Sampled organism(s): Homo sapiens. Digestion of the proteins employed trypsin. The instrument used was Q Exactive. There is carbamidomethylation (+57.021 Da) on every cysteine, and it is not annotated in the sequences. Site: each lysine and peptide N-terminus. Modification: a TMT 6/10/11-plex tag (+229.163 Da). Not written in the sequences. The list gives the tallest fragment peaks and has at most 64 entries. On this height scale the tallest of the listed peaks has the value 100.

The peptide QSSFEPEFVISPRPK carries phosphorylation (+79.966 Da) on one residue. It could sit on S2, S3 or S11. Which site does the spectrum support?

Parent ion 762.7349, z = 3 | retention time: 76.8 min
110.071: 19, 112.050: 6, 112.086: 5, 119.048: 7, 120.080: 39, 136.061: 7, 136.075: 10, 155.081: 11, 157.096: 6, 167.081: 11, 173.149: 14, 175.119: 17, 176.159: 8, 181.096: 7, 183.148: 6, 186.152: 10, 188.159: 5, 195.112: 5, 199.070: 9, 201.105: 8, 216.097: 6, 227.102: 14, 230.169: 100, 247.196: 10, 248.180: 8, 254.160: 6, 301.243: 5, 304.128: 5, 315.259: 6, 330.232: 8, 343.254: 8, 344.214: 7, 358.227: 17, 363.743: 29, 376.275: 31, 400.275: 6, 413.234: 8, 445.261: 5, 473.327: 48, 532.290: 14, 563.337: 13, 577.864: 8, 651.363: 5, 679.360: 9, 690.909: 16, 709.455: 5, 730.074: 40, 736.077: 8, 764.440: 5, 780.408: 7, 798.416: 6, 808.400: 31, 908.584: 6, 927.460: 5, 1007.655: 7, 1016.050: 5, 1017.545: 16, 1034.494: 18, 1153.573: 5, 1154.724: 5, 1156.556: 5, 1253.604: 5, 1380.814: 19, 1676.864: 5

The modification is on S11: QSSFEPEFVIS[+79.9663]PRPK. Checked against b3 at 532.290, b5 at 808.400 and b7 at 1034.494: S11 fits, no fit for S3. Looking at b3 at 532.290, b5 at 808.400 and b7 at 1034.494, the match is with S11, not with S2.

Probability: 99%
Ion assignments: 112.086 immonium R-NH3 | 120.080 immonium F | 227.102 EP internal | 230.169 tag ion | 254.160 PR internal | 330.232 a1 | 358.227 b1 | 363.743 y4++ | 376.275 y1 | 445.261 b2 | 473.327 y2 | 532.290 b3 | 577.864 y8-H3PO4++ | 651.363 a4 | 679.360 b4 | 690.909 y10-H3PO4++ | 709.455 y4-NH3 | 730.074 precursor-H3PO4+++ | 780.408 a5 | 808.400 b5 | 908.584 y6-H3PO4 | 1007.655 y7-H3PO4 | 1034.494 b7 | 1154.724 y8-H3PO4 | 1380.814 y10-H3PO4